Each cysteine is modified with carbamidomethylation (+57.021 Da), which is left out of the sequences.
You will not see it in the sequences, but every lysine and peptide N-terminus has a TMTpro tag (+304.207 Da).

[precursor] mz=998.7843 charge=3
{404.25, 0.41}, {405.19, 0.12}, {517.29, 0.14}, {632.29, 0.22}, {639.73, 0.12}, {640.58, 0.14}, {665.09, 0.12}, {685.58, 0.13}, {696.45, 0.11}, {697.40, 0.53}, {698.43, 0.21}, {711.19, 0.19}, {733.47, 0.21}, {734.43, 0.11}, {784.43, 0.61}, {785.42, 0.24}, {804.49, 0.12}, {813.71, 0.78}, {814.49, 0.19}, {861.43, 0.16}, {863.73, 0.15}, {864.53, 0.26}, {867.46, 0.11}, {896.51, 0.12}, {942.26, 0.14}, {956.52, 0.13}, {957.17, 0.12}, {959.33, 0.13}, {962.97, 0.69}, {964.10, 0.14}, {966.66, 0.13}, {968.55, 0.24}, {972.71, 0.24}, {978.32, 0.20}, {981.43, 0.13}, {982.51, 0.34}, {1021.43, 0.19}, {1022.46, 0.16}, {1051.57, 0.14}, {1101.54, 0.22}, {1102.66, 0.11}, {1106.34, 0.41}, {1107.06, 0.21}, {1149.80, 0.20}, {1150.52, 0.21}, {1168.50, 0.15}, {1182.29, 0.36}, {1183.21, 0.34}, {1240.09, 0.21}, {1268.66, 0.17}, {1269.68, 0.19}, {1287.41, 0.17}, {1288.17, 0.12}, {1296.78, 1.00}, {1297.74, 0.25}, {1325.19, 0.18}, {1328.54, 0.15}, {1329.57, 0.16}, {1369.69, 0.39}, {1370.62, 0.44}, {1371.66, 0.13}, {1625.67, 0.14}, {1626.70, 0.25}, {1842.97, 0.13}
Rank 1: SSAFSPLGGCTPAECFCQTDIGGDR
Assignment confidence: almost certain, 99%
PTMs: only the fixed ones
Share of listed intensity explained: 47%
Neutral mass: 2993.331 Da
Order not shown by the fragments: S1-F4, P6-G8, G9-C10, P12-E14, G22-R25
Peak labels: 404.25 y4 | 405.19 y4 M+1 | 517.29 y5 | 632.29 y6 | 665.09 y11²⁺ | 697.40 b4 | 698.43 b4 M+1 | 733.47 y7 | 734.43 y7 M+1 | 784.43 b5 | 785.42 b5 M+1 | 804.49 y14-H2O²⁺ | 813.71 y14²⁺ | 861.43 y8 | 972.71 y17²⁺ | 1021.43 y9 | 1022.46 y9 M+1 | 1051.57 b8 | 1106.34 y20²⁺ | 1149.80 y21²⁺ | 1150.52 y10-H2O | 1168.50 y10 | 1182.29 b19²⁺ | 1268.66 b10 | 1328.54 y11 | 1329.57 y11 M+1 | 1369.69 b11 | 1625.67 y14

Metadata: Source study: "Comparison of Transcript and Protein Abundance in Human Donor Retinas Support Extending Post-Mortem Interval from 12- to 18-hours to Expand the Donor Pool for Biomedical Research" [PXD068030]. Sample from Homo sapiens. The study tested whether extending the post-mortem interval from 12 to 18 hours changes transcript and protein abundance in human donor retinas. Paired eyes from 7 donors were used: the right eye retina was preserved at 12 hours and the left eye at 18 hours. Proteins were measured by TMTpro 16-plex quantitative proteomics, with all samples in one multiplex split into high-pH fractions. Experimental condition: material: retina (macular punch inferior to fovea); mixed in multiplex: post-mortem interval 12 h and 18 h, 7 donors; fraction: high pH fraction 23% acetonitrile. Protease for the digest: trypsin. Fragment spectra were generated by CID and measured on Orbitrap Eclipse. The fragment scans are low resolution (about ±0.5 m/z).